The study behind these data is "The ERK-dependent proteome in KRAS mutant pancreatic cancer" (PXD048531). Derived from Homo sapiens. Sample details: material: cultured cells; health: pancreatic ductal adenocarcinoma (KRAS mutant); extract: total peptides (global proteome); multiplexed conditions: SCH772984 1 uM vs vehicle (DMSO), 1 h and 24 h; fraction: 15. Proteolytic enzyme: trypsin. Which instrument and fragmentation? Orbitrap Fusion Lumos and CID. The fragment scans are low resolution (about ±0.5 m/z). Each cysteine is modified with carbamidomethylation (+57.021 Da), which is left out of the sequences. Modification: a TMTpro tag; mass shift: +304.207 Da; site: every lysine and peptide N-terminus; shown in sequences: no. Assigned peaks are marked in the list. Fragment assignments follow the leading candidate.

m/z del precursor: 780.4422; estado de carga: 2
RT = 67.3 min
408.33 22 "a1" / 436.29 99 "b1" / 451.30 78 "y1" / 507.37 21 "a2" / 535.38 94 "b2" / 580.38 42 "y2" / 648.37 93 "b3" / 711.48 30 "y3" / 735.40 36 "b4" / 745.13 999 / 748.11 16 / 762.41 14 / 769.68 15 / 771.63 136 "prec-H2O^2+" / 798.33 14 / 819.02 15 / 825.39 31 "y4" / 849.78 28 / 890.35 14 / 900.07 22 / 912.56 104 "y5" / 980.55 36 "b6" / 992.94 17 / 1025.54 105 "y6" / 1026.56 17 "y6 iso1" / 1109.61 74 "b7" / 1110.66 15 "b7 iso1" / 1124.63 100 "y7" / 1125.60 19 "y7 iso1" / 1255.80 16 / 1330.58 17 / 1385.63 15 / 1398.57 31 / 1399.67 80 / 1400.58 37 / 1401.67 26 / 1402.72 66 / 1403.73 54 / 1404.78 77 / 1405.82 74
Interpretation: MVLSNMEK (prob. 0.99)
Formula: C55[13C]14H120N12[15N]4O19S2
Monoisotopic mass: 1558.8708 Da
Precursor mass error: -0.6 ppm
Share of listed intensity explained: 41%
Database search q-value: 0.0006
Measured neutral mass: 1558.870 Da
Order taken from the database: none